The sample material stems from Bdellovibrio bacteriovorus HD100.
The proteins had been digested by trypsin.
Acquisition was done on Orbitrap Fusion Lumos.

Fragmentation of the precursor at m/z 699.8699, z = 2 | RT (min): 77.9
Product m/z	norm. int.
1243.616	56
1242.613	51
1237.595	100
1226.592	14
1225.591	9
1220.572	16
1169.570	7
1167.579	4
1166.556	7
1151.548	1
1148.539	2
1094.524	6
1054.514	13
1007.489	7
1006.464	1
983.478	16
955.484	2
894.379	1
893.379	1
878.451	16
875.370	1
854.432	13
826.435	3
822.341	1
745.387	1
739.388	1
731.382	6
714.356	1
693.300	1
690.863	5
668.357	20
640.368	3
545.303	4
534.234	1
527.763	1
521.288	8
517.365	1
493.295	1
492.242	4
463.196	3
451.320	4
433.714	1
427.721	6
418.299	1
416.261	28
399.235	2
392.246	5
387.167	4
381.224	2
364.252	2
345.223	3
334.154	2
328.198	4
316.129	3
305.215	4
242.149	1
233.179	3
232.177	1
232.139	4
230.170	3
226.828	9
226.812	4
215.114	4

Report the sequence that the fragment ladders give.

The 2+ precursor ion, m/z 699.8699, has neutral mass 1397.725 Da.

For the y series, read from the C-terminus and start from water plus a proton (19.018):
y2 232.139: +213.121 = perhaps G + R, or N + V (order unknown)
y3 345.223: +113.084 = L/I
y4 416.261: +71.038 = A
y5 545.303: +129.042 = E
y6 731.382: +186.079 = W
y7 878.451: +147.069 = F
y8 1007.489: +129.038 = E
The last y ion falls 391.24 short of MH+, which corresponds to S with the terminal +304.21

b ladder, starting at 1.007 for a proton, read from the N-terminus:
b1 392.246: +391.239 = S with the terminal +304.21
b2 521.288: +129.042 = E
b3 668.357: +147.069 = F
b4 854.432: +186.075 = W
b5 983.478: +129.046 = E
b6 1054.514: +71.036 = A
What remains between the final b ion and the whole peptide (MH+, less water)? 326.21 = a gap (residues unknown)

Putting the steps together: [TMTpro]-SEFWEAL<gap 213.121>. This is not a full sequence. L stands for leucine or isoleucine, which have the same mass.

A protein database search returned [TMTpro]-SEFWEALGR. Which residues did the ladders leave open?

- GR: calculated 213.123, observed 213.121
The peptide's calculated mass is 1397.726 Da.

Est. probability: 0.99
Fragment assignments: 215.114 -> y2-NH3+ | 232.139 -> y2+ | 242.149 -> internal ALG | 305.215 -> cleaved tag | 328.198 -> y3-NH3+ | 345.223 -> y3+ | 364.252 -> a1+ | 387.167 -> internal WEA | 392.246 -> b1+ | 399.235 -> y4-NH3+ | 416.261 -> y4+ | 463.196 -> internal EFW | 493.295 -> a2+ | 521.288 -> b2+ | 534.234 -> internal FWEA | 545.303 -> y5+ | 640.368 -> a3+ | 668.357 -> b3+ | 690.863 -> prec-H2O++ | 714.356 -> y6-NH3+ | 731.382 -> y6+ | 826.435 -> a4+ | 854.432 -> b4+ | 878.451 -> y7+ | 955.484 -> a5+ | 983.478 -> b5+ | 1007.489 -> y8+ | 1054.514 -> b6+